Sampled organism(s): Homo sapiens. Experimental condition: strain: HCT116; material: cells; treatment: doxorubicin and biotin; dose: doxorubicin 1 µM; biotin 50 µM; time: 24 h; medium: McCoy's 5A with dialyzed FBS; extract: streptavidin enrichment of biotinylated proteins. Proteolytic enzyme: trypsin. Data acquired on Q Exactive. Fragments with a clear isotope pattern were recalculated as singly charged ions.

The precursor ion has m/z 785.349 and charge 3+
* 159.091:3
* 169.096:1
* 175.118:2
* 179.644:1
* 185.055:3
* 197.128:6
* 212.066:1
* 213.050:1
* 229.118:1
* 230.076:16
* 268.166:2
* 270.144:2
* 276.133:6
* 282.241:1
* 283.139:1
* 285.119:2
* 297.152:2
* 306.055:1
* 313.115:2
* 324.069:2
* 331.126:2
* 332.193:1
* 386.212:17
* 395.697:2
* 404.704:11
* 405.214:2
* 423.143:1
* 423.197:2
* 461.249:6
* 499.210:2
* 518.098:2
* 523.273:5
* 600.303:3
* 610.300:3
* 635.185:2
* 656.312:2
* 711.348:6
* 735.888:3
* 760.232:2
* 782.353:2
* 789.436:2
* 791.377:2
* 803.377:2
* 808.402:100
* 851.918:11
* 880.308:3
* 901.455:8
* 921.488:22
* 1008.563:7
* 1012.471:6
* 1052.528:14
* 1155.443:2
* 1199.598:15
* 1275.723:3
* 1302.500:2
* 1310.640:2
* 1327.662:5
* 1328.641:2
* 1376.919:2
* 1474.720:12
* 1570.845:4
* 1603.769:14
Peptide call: DNTC[+119.0041]VVEFQFMLPTSHPNR - toss-up
Annotated peaks: y1 at 175.118 | b2-H2O at 212.066 | b2-NH3 at 213.050 | int. VE at 229.118 | b2 at 230.076 | int. FQ at 276.133 | int. TC[+119.0041]-H2O at 306.055 | b3-H2O at 313.115 | int. TC[+119.0041] at 324.069 | b3 at 331.126 | y3 at 386.212 | y7-H2O++ at 395.697 | y7++ at 404.704 | int. PTSH at 423.197 | y8++ at 461.249 | y4 at 523.273 | y10++ at 600.303 | y5 at 610.300 | b5-NH3 at 635.185 | y6 at 711.348 | y7-NH3 at 791.377 | y7 at 808.402 | y14++ at 851.918 | b7 at 880.308 | y15++ at 901.455 | y8 at 921.488 | y16++ at 1012.471 | y9 at 1052.528 | b9 at 1155.443 | y10 at 1199.598 | b10 at 1302.500 | y11-NH3 at 1310.640 | y11 at 1327.662 | y12 at 1474.720 | y13 at 1603.769